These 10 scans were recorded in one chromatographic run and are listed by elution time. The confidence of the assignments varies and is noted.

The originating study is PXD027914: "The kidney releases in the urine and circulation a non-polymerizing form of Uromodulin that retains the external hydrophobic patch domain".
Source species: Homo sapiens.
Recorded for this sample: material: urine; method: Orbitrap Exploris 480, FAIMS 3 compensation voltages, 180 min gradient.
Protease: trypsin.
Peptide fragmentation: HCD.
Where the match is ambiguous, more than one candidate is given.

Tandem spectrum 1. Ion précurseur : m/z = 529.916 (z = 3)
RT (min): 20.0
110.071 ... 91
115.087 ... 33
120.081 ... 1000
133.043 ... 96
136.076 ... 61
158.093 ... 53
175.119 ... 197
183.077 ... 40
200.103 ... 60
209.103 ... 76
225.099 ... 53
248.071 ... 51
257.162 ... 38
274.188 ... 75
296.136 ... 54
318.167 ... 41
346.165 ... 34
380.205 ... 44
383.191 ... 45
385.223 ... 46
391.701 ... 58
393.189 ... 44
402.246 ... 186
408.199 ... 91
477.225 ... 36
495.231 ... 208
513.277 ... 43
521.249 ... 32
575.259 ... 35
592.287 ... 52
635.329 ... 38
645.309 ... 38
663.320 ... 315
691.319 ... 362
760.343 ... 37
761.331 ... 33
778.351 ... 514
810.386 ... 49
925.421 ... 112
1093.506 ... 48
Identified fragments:
  120.08 F immonium
  778.35 y6
  691.32 y5
  663.32 b7
  495.23 b5
  175.12 y1
  402.25 y3
  925.42 y7
  133.04 C(cam) immonium
  408.20 b4
  110.07 H immonium
  209.10 internal AH
  274.19 y2
  200.10 b2
  296.14 internal AHS
  225.10 internal HS
  158.09 y1-NH3
  592.29 b6
  248.07 internal SC[+57.0215]
  810.39 b8
  1093.51 y9
  385.22 y3-NH3
  393.19 internal AHSP
  380.21 a4
  513.28 y4-H2O
  183.08 b2-NH3
  257.16 y2-NH3
  635.33 a7
  645.31 b7-H2O
  760.34 y6-H2O
  477.23 b5-H2O
  575.26 b6-NH3
  346.17 y5++
  761.33 y6-NH3
ID: AQAHSPAFSC[+57.0215]EQVR
Conf.: 99%
Other possibilities: none
Calculated monoisotopic mass: 1586.7260 Da
Backbone bonds with an ion: 10 of 13

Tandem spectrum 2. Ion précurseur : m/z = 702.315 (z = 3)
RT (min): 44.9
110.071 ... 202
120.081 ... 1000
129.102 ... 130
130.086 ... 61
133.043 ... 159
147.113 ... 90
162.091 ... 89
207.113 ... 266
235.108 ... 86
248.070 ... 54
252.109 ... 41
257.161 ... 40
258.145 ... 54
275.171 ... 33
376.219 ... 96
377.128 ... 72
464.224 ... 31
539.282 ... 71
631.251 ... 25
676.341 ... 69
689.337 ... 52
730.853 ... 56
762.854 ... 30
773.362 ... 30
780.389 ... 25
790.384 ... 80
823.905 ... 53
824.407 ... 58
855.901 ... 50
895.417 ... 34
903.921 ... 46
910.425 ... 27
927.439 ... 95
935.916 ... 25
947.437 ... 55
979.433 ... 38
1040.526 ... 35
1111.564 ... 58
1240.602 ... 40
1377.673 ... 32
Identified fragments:
  120.08 F immonium
  207.11 a2
  110.07 H immonium
  133.04 C(cam) immonium
  129.10 y1-H2O
  376.22 y3
  927.44 y7
  147.11 y1
  235.11 b2
  790.38 y6
  377.13 b3-H2O
  539.28 y4
  676.34 y5
  130.09 y1-NH3
  1111.56 y9
  824.41 y14-CH4SO++ 13C
  730.85 y12-CH4SO++
  947.44 y16-CH4SO++
  248.07 internal SC[+57.0215]
  258.15 y2-NH3
  823.91 y14-CH4SO++
  689.34 y11++
  855.90 y14++
  903.92 y15-CH4SO++
  252.11 internal HN
  1240.60 y10
  257.16 y2-H2O
  979.43 y16++
  1040.53 y8
  275.17 y2
  1377.67 y11
  464.22 y7++
  773.36 y6-NH3
  762.85 y12++
  935.92 y15++
ID: FSC[+57.0215]SVM[+15.9949]HEALHNHYTQK
Conf.: 99%
Other possibilities: none
Calculated monoisotopic mass: 2103.9255 Da
Backbone bonds with an ion: 15 of 16

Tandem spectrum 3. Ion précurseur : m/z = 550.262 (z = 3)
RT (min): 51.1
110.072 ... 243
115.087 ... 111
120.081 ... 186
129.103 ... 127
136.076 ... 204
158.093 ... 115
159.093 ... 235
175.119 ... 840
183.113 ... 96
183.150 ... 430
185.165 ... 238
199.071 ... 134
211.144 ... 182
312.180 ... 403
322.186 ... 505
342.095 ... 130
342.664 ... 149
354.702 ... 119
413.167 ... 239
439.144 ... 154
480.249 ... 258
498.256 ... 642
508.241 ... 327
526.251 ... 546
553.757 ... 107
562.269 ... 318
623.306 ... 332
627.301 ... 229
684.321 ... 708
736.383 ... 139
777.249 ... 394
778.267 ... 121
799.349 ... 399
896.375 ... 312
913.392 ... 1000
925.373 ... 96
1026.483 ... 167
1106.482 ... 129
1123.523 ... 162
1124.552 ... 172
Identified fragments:
  913.39 y7
  175.12 y1
  684.32 y5
  498.26 y3
  526.25 b5
  183.15 internal PI-CO
  312.18 y2
  799.35 y6
  623.31 b6
  508.24 b5-H2O
  562.27 y9++
  896.38 y7-NH3
  480.25 y3-H2O
  110.07 H immonium
  413.17 internal VS[-18.0106]ED
  185.17 a2
  159.09 W immonium
  627.30 y4
  211.14 internal PI
  1026.48 y8
  1123.52 y9
  342.66 y5++
  736.38 b7
  199.07 internal S[-18.0106]E
  158.09 y1-NH3
  553.76 y9-NH3++
ID: LVS[-18.0106]EDPINDGEWHR
Conf.: 35%
Other possibilities: LVSED[-18.0106]PINDGEWHR, 30%; LVSE[-18.0106]DPINDGEWHR, 25%

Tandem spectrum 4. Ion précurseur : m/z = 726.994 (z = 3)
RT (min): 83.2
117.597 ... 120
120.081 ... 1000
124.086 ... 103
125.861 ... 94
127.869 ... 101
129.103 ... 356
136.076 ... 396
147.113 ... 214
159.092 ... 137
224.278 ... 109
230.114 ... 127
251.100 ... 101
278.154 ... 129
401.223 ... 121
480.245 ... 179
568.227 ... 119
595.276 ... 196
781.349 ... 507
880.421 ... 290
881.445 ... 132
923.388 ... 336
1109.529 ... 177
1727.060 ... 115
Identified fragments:
  120.08 F immonium
  781.35 y6
  136.08 Y immonium
  129.10 y1-H2O
  923.39 b8
  880.42 y7
  147.11 y1
  595.28 y5
  480.25 y4
  1109.53 y9
  159.09 W immonium
  278.15 y2
  230.11 internal TQ
ID: KDYGSQEDFTQVWN[+0.9840]TTMK
Conf.: 90%
Other possibilities: none
Calculated monoisotopic mass: 2177.9576 Da
Backbone bonds with an ion: 8 of 17

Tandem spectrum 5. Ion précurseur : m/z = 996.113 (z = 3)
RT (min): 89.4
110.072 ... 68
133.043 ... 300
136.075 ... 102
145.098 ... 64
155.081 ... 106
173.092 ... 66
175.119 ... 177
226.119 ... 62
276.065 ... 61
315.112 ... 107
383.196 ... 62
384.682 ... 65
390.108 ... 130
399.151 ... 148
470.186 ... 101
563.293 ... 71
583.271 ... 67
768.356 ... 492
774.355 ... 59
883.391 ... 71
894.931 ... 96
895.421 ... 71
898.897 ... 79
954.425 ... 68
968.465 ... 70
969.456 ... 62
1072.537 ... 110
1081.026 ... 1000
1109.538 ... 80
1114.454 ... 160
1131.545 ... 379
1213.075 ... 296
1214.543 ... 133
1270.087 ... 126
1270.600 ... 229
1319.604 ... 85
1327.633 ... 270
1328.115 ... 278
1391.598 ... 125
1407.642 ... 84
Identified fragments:
  1081.03 y17++
  1131.55 y18++
  133.04 C(cam) immonium
  1213.08 y19++
  1327.63 y21++
  175.12 y1
  390.11 internal C[+57.0215]N[+0.9840]N
  1270.09 y20++
  1391.60 y11
  315.11 b3-H2O
  155.08 b2-H2O
  136.08 Y immonium
  894.93 y14++
  1407.64 y22++
  563.29 y4
  968.47 y15++
  173.09 b2
  145.10 a2
  226.12 internal PQ
  276.07 internal C[+57.0215]N[+0.9840]
  774.36 y12++
ID: ATC[+57.0215]N[+0.9840]NYTPQFQLRPSYSSC[+57.0215]FPQYR
Conf.: 55%
Other possibilities: ATC[+57.0215]NN[+0.9840]YTPQFQLRPSYSSC[+57.0215]FPQYR, 45%

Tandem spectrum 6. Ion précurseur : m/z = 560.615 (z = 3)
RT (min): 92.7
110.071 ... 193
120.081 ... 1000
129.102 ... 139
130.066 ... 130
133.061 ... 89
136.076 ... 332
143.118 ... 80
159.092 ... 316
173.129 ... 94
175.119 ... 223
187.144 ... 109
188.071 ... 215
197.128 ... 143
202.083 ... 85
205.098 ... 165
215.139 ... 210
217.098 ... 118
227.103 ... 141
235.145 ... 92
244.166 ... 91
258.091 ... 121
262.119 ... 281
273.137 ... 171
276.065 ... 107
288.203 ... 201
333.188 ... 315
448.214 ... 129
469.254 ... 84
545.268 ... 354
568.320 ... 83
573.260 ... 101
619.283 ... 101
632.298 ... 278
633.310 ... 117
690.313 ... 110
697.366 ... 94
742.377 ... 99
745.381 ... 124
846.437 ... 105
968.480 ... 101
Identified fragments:
  120.08 F immonium
  545.27 y5
  333.19 y3
  262.12 internal NF
  632.30 y6
  175.12 y1
  215.14 a2
  273.14 y5++
  448.21 y4
  745.38 y7
  846.44 y8
  573.26 b5-H2O
  202.08 internal SN
ID: ELSNFELTLSPDGTR at M+1
Conf.: 99%
Other possibilities: none
Calculated monoisotopic mass: 1677.8210 Da
Backbone bonds with an ion: 7 of 14

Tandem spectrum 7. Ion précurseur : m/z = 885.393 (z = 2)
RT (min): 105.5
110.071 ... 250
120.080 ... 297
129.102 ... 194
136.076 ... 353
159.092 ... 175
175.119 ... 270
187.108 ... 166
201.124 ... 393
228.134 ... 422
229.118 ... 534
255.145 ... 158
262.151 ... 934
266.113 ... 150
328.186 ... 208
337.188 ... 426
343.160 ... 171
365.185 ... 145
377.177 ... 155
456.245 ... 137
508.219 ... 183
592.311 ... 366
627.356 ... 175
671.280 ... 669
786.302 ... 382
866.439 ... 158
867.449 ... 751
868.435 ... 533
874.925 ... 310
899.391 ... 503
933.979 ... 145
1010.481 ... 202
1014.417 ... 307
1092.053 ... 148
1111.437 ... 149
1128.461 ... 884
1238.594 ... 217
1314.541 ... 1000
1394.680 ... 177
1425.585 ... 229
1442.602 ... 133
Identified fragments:
  1314.54 y10
  262.15 y2
  1128.46 y9
  671.28 y5
  229.12 b2
  899.39 y7
  228.13 internal VQ
  201.12 a2
  786.30 y6
  136.08 Y immonium
  1014.42 y8
  175.12 y1
  328.19 b3
  508.22 y4
  159.09 W immonium
  343.16 internal DVQ
  377.18 y3
  1111.44 y9-NH3
  456.25 b4
  1442.60 y11
ID: LDVQWNDLDYMDSR
Conf.: 99%
Other possibilities: none
Calculated monoisotopic mass: 1768.7726 Da
Backbone bonds with an ion: 12 of 13

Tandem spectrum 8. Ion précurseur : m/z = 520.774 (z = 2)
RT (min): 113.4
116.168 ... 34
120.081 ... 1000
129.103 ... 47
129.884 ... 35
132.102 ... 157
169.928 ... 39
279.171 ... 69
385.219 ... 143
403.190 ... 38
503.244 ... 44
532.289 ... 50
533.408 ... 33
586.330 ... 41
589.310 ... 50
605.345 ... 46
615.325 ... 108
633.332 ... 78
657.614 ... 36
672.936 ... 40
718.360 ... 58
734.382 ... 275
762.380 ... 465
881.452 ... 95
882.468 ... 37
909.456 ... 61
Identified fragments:
  120.08 F immonium
  762.38 b6
  734.38 a6
  132.10 y1
  385.22 b3
  615.33 b5-H2O
  881.45 a7
  633.33 b5
  279.17 y2
  909.46 b7
  532.29 b4
  605.35 a5
ID: RLDFTEFL
Conf.: 99%
Other possibilities: none
Calculated monoisotopic mass: 1039.5338 Da
Backbone bonds with an ion: 5 of 7

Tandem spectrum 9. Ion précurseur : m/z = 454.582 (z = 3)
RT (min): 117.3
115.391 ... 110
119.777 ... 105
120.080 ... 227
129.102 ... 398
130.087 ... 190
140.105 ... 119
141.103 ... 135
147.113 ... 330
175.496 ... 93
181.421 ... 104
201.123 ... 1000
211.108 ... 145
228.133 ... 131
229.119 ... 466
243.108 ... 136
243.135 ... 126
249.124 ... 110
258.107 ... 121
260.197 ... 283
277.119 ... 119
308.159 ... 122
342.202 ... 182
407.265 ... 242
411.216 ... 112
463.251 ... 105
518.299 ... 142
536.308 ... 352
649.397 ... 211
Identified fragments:
  201.12 a2
  229.12 b2
  129.10 y1-H2O
  536.31 y4
  147.11 y1
  260.20 y2
  407.27 y3
  120.08 F immonium
  649.40 y5
  130.09 y1-NH3
  342.20 b3
  211.11 b2-H2O
  518.30 y4-H2O
  243.11 internal NQ
  228.13 internal LN
  243.14 internal EI
  258.11 internal QE
  277.12 internal EF
  249.12 internal EF-CO
ID: DLLNQEIEFLK
Conf.: 99%
Other possibilities: none
Calculated monoisotopic mass: 1360.7238 Da
Backbone bonds with an ion: 7 of 10

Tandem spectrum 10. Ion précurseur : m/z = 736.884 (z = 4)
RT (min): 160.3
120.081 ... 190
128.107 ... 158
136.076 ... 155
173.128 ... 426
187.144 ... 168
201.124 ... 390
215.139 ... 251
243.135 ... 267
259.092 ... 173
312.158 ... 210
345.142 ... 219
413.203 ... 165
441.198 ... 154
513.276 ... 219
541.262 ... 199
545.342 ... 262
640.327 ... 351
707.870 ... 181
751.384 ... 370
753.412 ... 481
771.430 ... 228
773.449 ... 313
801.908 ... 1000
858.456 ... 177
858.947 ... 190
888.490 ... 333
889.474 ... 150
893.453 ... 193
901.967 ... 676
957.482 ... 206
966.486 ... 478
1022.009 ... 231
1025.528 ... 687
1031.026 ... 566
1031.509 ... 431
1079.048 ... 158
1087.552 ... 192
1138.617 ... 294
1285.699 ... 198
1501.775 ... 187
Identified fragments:
  801.91 y13++
  1025.53 y8
  901.97 y15++
  1031.03 y17++
  753.41 b7-H2O
  966.49 y16++
  173.13 a2
  201.12 b2
  751.38 y12++
  640.33 b6-H2O
  888.49 y7
  773.45 y6
  1138.62 y9
  243.14 internal IE
  545.34 y4
  215.14 internal LT
  1022.01 y17-H2O++
  771.43 b7
  513.28 y8++
  345.14 internal TQ[+0.9840]N
  312.16 b3-H2O
  957.48 y16-H2O++
  1285.70 y10
  893.45 y15-NH3++
  1087.55 y18++
  120.08 F immonium
  1501.78 y12
  707.87 y11++
  858.46 y14++
  259.09 internal EE
  187.14 internal LT-CO
  1079.05 y18-NH3++
ID: VTQ[+0.9840]NLTLIEESLTSEFIHDIDRELK
Conf.: 55%
Other possibilities: VTQN[+0.9840]LTLIEESLTSEFIHDIDRELK, 45%